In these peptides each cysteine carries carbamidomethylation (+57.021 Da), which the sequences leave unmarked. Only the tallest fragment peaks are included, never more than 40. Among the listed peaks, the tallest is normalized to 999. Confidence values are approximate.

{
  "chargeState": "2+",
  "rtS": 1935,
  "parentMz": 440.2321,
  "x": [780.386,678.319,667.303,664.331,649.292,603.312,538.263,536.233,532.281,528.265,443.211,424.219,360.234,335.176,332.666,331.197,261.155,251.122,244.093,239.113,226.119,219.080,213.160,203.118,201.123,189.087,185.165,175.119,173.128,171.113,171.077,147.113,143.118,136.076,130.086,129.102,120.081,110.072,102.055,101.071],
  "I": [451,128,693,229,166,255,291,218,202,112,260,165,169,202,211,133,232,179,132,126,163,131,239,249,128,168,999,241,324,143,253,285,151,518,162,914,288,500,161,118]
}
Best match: VLENYNK
Posterior probability: 0.99
Modifications: none
Formula: C39H62N10O13
Intensity explained: 49%
Cleavages seen: 6 of 6
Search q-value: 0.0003
From protein: Diacylglycerol lipase-alpha (Dagla, Q6WQJ1)
Location: 663-669
Peak assignments: {"185.17": "a2", "129.10": "y1-18", "667.30": "y5", "136.08": "imm. Y", "780.39": "y6", "538.26": "y4", "147.11": "y1", "213.16": "b2", "261.16": "y2", "649.29": "y5-18", "424.22": "y3", "130.09": "y1-17", "102.06": "imm. E"}

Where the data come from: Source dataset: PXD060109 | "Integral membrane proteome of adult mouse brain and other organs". Organism: Mus musculus. The sample: genotype: wild type; material: forebrain; extract: integral membrane fraction (carbonate-extracted); time: adult. Enzyme: trypsin.